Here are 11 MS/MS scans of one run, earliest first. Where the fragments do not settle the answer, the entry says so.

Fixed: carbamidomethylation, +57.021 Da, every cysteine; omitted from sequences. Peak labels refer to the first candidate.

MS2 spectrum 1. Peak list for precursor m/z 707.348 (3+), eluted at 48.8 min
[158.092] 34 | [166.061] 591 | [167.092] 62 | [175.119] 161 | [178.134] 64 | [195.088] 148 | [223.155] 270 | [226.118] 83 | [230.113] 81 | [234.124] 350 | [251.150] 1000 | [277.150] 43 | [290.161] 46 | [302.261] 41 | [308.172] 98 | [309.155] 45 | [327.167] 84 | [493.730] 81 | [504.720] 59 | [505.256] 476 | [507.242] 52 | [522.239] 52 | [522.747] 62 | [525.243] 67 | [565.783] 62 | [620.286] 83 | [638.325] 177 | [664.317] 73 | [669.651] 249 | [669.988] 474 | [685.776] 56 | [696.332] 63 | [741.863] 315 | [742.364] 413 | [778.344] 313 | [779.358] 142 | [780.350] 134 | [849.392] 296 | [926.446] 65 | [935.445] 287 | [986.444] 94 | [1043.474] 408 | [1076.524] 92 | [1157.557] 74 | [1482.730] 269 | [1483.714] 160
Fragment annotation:
| m/z | ion |
|---|---|
| 175.119 | y_1 +R |
| 505.256 | y_4 +GCI |
| 620.286 | y_5 +N[+0.9840] |
| 778.344 | y_7 +AS |
| 849.392 | y_8 +A |
| 986.444 | y_9 +H |
| 493.730 | y_9^2 |
| 1043.474 | y_10 +G |
| 522.239 | y_10^2 |
| 1482.730 | y_14 |
| 741.863 | y_14^2 |
| 935.445 | y_18^2 |
| 669.651 | y_19^3 +H |
| 251.150 | b_2 +IH |
| 308.172 | b_3 +G |
| 638.325 | b_6 +TTQ |
| 158.092 | y_1-NH3 |
| 926.446 | y_18-H2O^2 |
| 290.161 | b_3-H2O |
| 1483.714 | b_15-NH3 |
| 742.364 | b_15-NH3^2 |
| 223.155 | a_2 |
| 167.092 | internal HG-CO |
| 195.088 | internal HG |
| 226.118 | internal QP |
| 230.113 | internal TQ |
| 309.155 | internal TQP-H2O |
| 327.167 | internal TQP |
| 669.988 | y_19^3 13C |
Sequences that fit:
- IHGTTQPQTIGHAASN[+0.9840]GCIR, probability 0.99

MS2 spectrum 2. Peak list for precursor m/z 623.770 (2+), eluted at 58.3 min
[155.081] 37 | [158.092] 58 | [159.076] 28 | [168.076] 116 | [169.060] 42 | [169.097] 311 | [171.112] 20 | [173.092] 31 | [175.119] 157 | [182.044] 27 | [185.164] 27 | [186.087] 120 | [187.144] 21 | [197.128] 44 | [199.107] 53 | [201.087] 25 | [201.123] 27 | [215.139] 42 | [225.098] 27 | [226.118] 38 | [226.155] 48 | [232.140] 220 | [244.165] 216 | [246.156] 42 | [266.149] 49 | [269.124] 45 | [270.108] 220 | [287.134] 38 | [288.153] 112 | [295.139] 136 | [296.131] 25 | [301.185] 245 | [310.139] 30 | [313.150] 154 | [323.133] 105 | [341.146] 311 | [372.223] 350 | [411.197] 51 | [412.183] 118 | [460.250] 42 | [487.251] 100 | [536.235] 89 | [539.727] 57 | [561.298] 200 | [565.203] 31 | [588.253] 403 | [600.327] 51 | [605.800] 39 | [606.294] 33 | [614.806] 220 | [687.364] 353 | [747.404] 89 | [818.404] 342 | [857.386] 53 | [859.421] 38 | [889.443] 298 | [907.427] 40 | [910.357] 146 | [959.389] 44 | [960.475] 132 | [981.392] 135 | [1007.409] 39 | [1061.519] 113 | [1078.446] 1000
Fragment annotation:
| m/z | ion |
|---|---|
| 288.153 | y_3 +PTA |
| 536.235 | y_5 +PE[+21.9819] |
| 910.357 | y_9 |
| 981.392 | y_10 +A |
| 1078.446 | y_11 +P |
| 169.097 | b_2 +AP |
| 266.149 | b_3 +P |
| 959.389 | b_10 |
| 173.092 | y_2-H2O |
| 186.087 | internal AGG |
| 226.118 | internal PAG |
Sequences that fit:
- APPAGGMEPEPTA with a sodium ion in place of a proton (+21.982 Da) (unlocalised), probability 0.40

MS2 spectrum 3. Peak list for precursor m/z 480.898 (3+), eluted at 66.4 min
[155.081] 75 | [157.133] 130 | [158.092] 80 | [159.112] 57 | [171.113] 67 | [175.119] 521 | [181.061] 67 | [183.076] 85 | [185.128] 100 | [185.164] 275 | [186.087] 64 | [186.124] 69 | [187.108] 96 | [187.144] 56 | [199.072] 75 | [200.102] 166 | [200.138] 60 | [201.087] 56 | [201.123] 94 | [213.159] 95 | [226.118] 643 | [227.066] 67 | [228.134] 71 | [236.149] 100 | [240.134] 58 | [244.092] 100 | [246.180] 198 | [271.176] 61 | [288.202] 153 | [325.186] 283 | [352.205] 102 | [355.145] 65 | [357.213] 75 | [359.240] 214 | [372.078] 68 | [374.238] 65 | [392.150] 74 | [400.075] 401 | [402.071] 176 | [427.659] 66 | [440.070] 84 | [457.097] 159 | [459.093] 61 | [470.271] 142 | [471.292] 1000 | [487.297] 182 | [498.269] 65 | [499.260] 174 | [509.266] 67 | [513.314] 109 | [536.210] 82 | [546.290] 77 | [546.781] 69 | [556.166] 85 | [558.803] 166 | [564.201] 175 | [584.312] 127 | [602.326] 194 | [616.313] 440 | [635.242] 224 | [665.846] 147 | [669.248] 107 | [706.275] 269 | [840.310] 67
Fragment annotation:
| m/z | ion |
|---|---|
| 175.119 | y_1 +R |
| 288.202 | y_2 +I |
| 359.240 | y_3 +A |
| 487.297 | y_4 +Q |
| 602.326 | y_5 +D |
| 158.092 | y_1-NH3 |
| 271.176 | y_2-NH3 |
| 470.271 | y_4-NH3 |
| 584.312 | y_5-H2O |
| 227.066 | b_2-H2O |
| 564.201 | b_5-H2O |
| 635.242 | b_6-H2O |
| 706.275 | b_7-H2O |
Sequences that fit:
- EDEAHAAIDQAIR picked at isotope +2, probability 0.90

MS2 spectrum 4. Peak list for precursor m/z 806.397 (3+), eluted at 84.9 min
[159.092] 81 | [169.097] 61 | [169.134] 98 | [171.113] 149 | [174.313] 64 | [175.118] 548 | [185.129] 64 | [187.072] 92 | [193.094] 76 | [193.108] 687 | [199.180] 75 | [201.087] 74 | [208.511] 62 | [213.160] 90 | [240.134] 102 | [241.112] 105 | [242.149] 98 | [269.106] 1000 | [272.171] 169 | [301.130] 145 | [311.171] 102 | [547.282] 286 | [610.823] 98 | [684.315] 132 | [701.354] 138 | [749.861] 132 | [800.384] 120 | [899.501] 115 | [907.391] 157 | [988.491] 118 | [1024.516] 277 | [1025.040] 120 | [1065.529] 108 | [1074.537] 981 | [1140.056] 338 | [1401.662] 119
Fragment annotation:
| m/z | ion |
|---|---|
| 175.118 | y_1 +R |
| 547.282 | y_5 |
| 701.354 | y_13^2 |
| 988.491 | y_19^2 |
| 1074.537 | y_21^2 +TA |
| 1140.056 | y_22^2 +M |
| 269.106 | b_2 +HM |
| 749.861 | y_14-H2O^2 |
| 1065.529 | y_21-H2O^2 |
| 241.112 | a_2 |
| 800.384 | precursor-NH3^3 |
| 171.113 | internal LG |
| 185.129 | internal AL |
| 187.072 | internal DA |
| 242.149 | internal ALG |
Sequences that fit:
- HMTAAALGFDRPTANSLDAVSDR picked at isotope +1, probability 0.90

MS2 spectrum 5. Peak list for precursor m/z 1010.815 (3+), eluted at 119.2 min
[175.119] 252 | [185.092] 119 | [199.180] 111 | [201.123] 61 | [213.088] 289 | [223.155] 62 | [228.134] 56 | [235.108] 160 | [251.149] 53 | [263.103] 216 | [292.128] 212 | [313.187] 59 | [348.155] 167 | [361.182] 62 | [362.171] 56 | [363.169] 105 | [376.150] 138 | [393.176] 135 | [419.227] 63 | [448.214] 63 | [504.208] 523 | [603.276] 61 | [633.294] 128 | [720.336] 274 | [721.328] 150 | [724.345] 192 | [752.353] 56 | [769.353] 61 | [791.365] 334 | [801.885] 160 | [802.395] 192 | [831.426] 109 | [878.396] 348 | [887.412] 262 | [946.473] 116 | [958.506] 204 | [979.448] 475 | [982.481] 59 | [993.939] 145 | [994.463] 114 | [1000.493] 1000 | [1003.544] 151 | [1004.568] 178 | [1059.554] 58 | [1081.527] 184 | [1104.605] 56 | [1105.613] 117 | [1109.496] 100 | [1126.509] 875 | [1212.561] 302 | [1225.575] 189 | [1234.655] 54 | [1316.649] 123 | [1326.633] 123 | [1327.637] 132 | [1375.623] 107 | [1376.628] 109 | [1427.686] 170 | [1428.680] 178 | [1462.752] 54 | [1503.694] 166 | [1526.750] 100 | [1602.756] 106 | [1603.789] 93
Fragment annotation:
| m/z | ion |
|---|---|
| 175.119 | y_1 +R |
| 361.182 | y_3 +GE |
| 448.214 | y_4 +S |
| 633.294 | y_6 +NA |
| 720.336 | y_7 +S |
| 791.365 | y_8 +A |
| 878.396 | y_9 +S |
| 979.448 | y_10 +T |
| 1126.509 | y_11 +F |
| 1225.575 | y_12 +V |
| 1326.633 | y_13 +T |
| 1427.686 | y_14 +T |
| 1526.750 | y_15 +V |
| 251.149 | b_2 +HI |
| 724.345 | b_7 |
| 887.412 | b_8 +Y |
| 1000.493 | b_9 +L |
| 1212.561 | b_11 +PD |
| 1375.623 | b_12 +Y |
| 1503.694 | b_13 +Q |
| 752.353 | b_13^2 |
| 1602.756 | b_14 +V |
| 801.885 | b_14^2 |
| 1109.496 | y_11-NH3 |
| 982.481 | b_9-H2O |
| 223.155 | a_2 |
| 185.092 | internal PD-CO |
| 201.123 | internal VT |
| 213.088 | internal PD |
| 228.134 | internal QV |
| 292.128 | internal YQ |
| 376.150 | internal PDY |
| 504.208 | internal PDYQ |
| 603.276 | internal PDYQV |
| 1327.637 | y_13 13C |
| 1376.628 | b_12 13C |
| 1428.680 | y_14 13C |
Sequences that fit:
- HIGMVADYLPDYQVTTVFTSASNASGER picked at isotope +1, probability 0.99

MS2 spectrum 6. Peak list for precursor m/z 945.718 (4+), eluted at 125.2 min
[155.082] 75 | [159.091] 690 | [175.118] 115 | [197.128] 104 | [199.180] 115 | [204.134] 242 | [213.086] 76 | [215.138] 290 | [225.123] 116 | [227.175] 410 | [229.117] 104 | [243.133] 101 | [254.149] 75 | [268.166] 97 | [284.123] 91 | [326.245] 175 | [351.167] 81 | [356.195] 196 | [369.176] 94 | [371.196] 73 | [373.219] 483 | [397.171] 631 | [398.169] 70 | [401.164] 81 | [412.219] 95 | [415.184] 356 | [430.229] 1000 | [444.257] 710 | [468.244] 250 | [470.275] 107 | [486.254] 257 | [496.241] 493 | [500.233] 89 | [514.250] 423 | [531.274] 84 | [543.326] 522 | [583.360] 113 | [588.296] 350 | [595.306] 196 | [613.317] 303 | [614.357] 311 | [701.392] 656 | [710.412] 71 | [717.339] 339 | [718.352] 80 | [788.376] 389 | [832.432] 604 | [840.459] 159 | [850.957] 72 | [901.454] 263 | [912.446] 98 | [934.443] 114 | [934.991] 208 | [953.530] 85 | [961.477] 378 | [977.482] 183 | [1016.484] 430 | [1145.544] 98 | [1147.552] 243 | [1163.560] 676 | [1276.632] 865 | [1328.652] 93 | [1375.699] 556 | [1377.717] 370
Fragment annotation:
| m/z | ion |
|---|---|
| 175.118 | y_1 +R |
| 373.219 | y_3 +PT |
| 444.257 | y_4 +A |
| 543.326 | y_5 +V |
| 614.357 | y_6 +A |
| 701.392 | y_7 +S |
| 832.432 | y_8 +M |
| 961.477 | y_9 +E |
| 1147.552 | y_10 +W |
| 227.175 | b_2 +IL |
| 326.245 | b_3 +V |
| 583.360 | b_5 +WA |
| 840.459 | b_8 +GEA |
| 356.195 | y_3-NH3 |
| 199.180 | a_2 |
| 268.166 | internal PGL |
| 470.275 | internal LVWA |
| 159.091 | immonium W |
Sequences that fit:
- ILVWAGEALTDQGN[+0.9840]DSPRPISGSPGLWEMSAVAPTR, probability 0.60
- ILVWAGEALTDQ[+0.9840]GNDSPRPISGSPGLWEMSAVAPTR, probability 0.15
- ILVWAGEALTDQGNDSPRPISGSPGLWEMSAVAPTR picked at isotope +1, probability 0.10
The 1 Da shift has two readings: isotope or deamidation.

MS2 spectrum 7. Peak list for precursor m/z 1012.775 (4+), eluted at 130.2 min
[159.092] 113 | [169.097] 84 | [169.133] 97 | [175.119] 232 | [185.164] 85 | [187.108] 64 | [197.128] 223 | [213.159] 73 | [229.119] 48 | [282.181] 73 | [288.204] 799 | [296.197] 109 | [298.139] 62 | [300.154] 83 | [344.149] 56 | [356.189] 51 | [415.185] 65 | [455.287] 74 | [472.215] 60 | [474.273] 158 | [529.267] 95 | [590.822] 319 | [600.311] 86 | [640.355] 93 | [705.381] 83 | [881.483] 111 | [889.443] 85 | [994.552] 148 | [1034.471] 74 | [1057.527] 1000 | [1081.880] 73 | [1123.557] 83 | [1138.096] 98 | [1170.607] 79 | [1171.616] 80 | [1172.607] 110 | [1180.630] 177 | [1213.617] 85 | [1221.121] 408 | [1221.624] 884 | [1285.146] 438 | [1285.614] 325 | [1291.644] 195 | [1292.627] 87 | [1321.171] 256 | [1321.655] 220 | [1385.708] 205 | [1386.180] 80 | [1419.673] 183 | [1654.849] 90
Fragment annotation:
| m/z | ion |
|---|---|
| 175.119 | y_1 +R |
| 288.204 | y_2 +I |
| 474.273 | y_4 +AD |
| 889.443 | y_8 |
| 1057.527 | y_10 +PA |
| 529.267 | y_10^2 |
| 1170.607 | y_11 +L |
| 1321.655 | y_12 +E[+21.9819] |
| 1172.607 | y_22^2 |
| 1221.121 | y_23^2 +P |
| 1285.146 | y_25^2 +GA |
| 472.215 | b_4 |
| 600.311 | b_5 +K |
| 881.483 | b_8 +PAI |
| 1180.630 | b_11 +IAD |
| 590.822 | b_11^2 |
| 640.355 | b_12^2 +V |
| 169.097 | internal PA |
| 169.133 | internal PV-CO |
| 185.164 | internal VI-CO |
| 187.108 | internal SV |
| 197.128 | internal PV |
| 213.159 | internal VI |
| 229.119 | internal LD |
| 282.181 | internal PAI |
| 296.197 | internal PVV |
| 300.154 | internal IAD |
| 415.185 | internal ADVE |
| 159.092 | immonium W |
| 1171.616 | y_11 13C |
| 1221.624 | y_23^2 13C |
Sequences that fit:
- WGLDKPAIIADVEAGAPVVIVDTNNPAELPASVNDADIR plus a sodium ion in place of a proton (+21.982 Da), site not determined, probability 0.40

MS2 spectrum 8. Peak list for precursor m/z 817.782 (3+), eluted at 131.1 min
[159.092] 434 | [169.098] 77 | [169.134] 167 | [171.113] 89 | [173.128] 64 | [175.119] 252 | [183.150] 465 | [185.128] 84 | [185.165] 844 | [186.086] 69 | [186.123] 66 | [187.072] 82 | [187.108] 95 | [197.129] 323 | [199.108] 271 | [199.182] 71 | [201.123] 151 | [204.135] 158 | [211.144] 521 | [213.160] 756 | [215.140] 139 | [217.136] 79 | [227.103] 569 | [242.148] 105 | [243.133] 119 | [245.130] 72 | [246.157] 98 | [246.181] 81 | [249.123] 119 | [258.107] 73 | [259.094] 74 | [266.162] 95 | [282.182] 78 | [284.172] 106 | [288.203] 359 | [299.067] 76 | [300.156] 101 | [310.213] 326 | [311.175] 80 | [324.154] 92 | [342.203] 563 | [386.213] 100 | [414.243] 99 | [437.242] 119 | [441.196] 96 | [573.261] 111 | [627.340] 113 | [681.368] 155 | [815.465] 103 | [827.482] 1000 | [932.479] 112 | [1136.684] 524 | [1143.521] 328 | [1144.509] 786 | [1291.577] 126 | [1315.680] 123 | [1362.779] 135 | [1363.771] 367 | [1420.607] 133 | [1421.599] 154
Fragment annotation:
| m/z | ion |
|---|---|
| 284.172 | y_2 +HK |
| 827.482 | y_7 |
| 414.243 | y_7^2 |
| 1136.684 | y_10 +PLV |
| 1362.779 | y_12 +PE |
| 171.113 | b_2 +LG |
| 242.148 | b_3 +A |
| 266.162 | y_2-H2O |
| 310.213 | internal PLV |
| 324.154 | internal PEP |
| 437.242 | internal PEPL |
| 681.368 | internal PVYLAH |
| 159.092 | immonium W |
| 1363.771 | y_12 13C |
Sequences that fit:
- LGANATVAGWFPEPLVPVYLAHK picked at isotope +1, probability 0.85

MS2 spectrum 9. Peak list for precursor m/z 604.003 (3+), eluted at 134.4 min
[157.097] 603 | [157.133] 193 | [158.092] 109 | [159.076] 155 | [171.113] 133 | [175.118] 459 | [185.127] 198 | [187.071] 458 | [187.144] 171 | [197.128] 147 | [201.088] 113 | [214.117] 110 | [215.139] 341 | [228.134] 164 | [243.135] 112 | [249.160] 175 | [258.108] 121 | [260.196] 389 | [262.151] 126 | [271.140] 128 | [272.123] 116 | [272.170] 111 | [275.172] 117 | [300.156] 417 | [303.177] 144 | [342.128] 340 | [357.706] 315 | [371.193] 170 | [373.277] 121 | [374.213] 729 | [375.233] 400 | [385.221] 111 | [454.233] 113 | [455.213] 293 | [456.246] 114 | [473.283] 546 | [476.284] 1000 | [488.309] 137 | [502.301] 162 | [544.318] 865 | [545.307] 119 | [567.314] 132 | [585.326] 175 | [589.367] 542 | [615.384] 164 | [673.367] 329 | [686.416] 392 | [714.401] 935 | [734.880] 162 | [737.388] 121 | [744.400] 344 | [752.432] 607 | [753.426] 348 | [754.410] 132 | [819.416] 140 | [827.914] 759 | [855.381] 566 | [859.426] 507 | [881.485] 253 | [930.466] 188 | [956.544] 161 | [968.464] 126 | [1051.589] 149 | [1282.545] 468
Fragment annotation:
| m/z | ion |
|---|---|
| 175.118 | y_1 +R |
| 262.151 | y_2 +S |
| 375.233 | y_3 +L |
| 476.284 | y_4 +T |
| 589.367 | y_5 +L |
| 752.432 | y_6 +Y |
| 881.485 | y_7 +E |
| 1051.589 | y_9 +GL |
| 171.113 | b_2 +LG |
| 545.307 | b_5 +FLN |
| 158.092 | y_1-NH3 |
| 567.314 | y_10-NH3^2 |
| 271.140 | internal NVG |
| 300.156 | internal GLE |
Sequences that fit:
- LGFLNNVGLEYLTLSR picked at isotope +1, probability 0.98

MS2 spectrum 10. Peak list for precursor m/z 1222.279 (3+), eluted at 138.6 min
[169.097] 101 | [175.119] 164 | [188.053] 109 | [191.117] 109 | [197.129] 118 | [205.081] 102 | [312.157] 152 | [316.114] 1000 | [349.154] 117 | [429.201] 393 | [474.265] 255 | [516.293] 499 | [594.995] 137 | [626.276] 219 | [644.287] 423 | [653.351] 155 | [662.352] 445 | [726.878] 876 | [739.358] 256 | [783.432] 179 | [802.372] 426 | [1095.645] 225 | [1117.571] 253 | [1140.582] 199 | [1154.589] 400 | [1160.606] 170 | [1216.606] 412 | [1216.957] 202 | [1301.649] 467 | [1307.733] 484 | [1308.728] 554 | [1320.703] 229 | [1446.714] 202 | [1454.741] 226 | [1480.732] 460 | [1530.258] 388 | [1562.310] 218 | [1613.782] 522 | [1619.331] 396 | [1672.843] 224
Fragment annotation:
| m/z | ion |
|---|---|
| 175.119 | y_1 +R |
| 474.265 | y_4 +ELG |
| 662.352 | y_11^2 |
| 726.878 | y_12^2 +E |
| 1140.582 | y_21^2 |
| 1454.741 | y_27^2 |
| 316.114 | b_3 +ADQ[+0.9840] |
| 429.201 | b_4 +I |
| 644.287 | b_6 +NT |
| 653.351 | y_11-H2O^2 |
| 626.276 | b_6-H2O |
| 739.358 | b_7-H2O |
| 1530.258 | b_29-NH3^2 |
| 1216.606 | precursor-NH3^3 |
| 197.129 | internal PV |
Sequences that fit:
- ADQ[+0.9840]INTLEELSAVAGLESLAADEPREPVRDELGR, probability 0.75
- ADQIN[+0.9840]TLEELSAVAGLESLAADEPREPVRDELGR, probability 0.05
Same sequence; the site is what is uncertain.

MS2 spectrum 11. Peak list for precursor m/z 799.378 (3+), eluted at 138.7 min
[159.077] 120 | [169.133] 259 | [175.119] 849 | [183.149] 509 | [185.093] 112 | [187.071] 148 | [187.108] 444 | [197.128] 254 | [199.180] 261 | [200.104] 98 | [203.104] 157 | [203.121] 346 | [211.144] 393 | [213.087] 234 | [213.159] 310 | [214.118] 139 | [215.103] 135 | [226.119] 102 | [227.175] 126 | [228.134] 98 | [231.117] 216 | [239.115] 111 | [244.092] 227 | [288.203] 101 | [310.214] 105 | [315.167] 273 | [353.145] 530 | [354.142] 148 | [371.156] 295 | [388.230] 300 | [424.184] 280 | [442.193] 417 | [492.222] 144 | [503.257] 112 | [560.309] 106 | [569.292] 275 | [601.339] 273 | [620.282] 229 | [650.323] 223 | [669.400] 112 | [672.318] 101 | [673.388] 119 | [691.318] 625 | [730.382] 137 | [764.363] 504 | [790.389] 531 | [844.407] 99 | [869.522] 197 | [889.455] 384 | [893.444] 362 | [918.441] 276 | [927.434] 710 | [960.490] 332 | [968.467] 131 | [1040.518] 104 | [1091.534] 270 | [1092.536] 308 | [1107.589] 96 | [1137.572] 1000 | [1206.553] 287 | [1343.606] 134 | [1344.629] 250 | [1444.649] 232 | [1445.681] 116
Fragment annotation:
| m/z | ion |
|---|---|
| 175.119 | y_1 +R |
| 492.222 | y_4 +MAD |
| 620.282 | y_5 +Q |
| 691.318 | y_6 +A |
| 790.389 | y_7 +V |
| 889.455 | y_8 +V |
| 960.490 | y_9 +A |
| 1091.534 | y_10 +M |
| 1206.553 | y_11 +D |
| 1343.606 | y_12 +H |
| 672.318 | y_12^2 |
| 1444.649 | y_13 +T |
| 918.441 | y_16^2 +MFI |
| 844.407 | y_15-NH3^2 |
| 213.087 | b_2-H2O |
| 371.156 | b_4-H2O |
| 442.193 | b_5-H2O |
| 203.104 | a_2 |
| 354.142 | internal THD |
| 1092.536 | y_10 13C |
Sequences that fit:
- ETGTAVMFITHDMAVVAQMADR picked at isotope +2, probability 0.99

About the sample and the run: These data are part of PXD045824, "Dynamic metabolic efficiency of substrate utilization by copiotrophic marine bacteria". Species listed for the study: Alteromonas macleodii and Ruegeria pomeroyi DSS-3. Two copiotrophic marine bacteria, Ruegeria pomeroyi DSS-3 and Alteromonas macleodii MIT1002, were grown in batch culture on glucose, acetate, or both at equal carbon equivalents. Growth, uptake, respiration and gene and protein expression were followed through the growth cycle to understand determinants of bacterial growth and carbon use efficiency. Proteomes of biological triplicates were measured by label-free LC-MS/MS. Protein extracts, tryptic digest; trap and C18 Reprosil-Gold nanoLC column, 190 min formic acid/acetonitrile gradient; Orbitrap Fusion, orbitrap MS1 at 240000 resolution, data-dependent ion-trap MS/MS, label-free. Conditions of this sample: strain: DSS-3; material: cells; medium: acetate. Protein digestion was performed with trypsin. Measured on Orbitrap Fusion.